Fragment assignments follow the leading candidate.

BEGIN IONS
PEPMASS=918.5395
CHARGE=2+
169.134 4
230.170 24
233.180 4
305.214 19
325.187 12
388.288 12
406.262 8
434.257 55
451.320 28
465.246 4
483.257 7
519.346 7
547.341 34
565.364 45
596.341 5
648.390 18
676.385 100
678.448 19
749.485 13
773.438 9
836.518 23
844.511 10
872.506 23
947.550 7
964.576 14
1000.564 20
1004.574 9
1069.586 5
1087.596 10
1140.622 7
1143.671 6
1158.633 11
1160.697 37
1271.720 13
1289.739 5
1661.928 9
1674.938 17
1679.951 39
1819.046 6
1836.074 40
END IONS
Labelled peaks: 451.320 = y(1)+, 565.364 = y(2)+, 678.448 = y(3)+, 749.485 = y(4)+, 836.518 = y(5)+, 964.576 = y(6)+, 1160.697 = y(8)+, 1289.739 = y(9)+, 434.257 = b(1)+, 547.341 = b(2)+, 676.385 = b(3)+, 773.438 = b(4)+, 872.506 = b(5)+, 1000.564 = b(6)+, 1087.596 = b(7)+, 1158.633 = b(8)+, 1271.720 = b(9)+, 947.550 = y(6)-NH3+, 1143.671 = y(8)-NH3+, 1069.586 = b(7)-H2O+, 1140.622 = b(8)-H2O+, 406.262 = a(1)+, 519.346 = a(2)+, 648.390 = a(3)+, 844.511 = a(5)+, 1836.074 = parent+, 325.187 = int(PVQ), 483.257 = int(PVQSA), 596.341 = int(PVQSAI), 305.214 = whole tag
Call: [TMTpro]-ELEPVQSAINK[TMTpro] (firm, 99%)
Mods: a TMTpro tag on the N-terminus and a TMTpro tag on K11
Theoretical neutral mass: 1835.0650 Da
From protein: Titin (TTN, Q8WZ42)
Position in protein: 4576-4586
Taxon: Homo sapiens
Stretches of unproven order: none

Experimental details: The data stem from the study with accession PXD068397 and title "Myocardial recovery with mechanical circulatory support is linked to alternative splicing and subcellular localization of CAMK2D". Sample origin: Homo sapiens. Peptides were produced with trypsin as the protease. The instrument in this experiment was Q Exactive HF-X. Peaks come from MaxQuant's processed lists, in which most multiply charged fragments are given as 1+.